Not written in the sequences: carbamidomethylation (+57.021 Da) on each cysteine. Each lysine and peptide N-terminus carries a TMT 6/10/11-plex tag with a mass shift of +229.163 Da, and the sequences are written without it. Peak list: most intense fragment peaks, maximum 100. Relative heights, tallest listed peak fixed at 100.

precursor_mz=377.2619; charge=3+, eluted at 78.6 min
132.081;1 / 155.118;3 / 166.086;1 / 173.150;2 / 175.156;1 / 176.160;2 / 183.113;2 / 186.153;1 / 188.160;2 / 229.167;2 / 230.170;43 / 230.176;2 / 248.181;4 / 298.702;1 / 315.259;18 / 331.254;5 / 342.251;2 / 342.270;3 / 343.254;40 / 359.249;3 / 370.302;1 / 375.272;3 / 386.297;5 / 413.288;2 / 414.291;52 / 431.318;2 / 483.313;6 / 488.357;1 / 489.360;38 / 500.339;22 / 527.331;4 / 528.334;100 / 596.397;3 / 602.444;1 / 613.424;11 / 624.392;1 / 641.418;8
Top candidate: AIGGIIK (likely, 65%); else another sequence or form (long shot, 35%)
Interpreted peaks: tag ion at 230.170 | y1-NH3 at 359.249 | a2 at 386.297 | b2 at 414.291 | y2 at 489.360 | a4 at 500.339 | b4 at 528.334 | y3 at 602.444 | a5 at 613.424 | b5 at 641.418

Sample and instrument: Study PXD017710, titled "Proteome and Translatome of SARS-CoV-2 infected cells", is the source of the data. The analysed material came from Homo sapiens. Enzyme used for proteolysis: trypsin. Spectra from Q Exactive HF, fragmentation method HCD.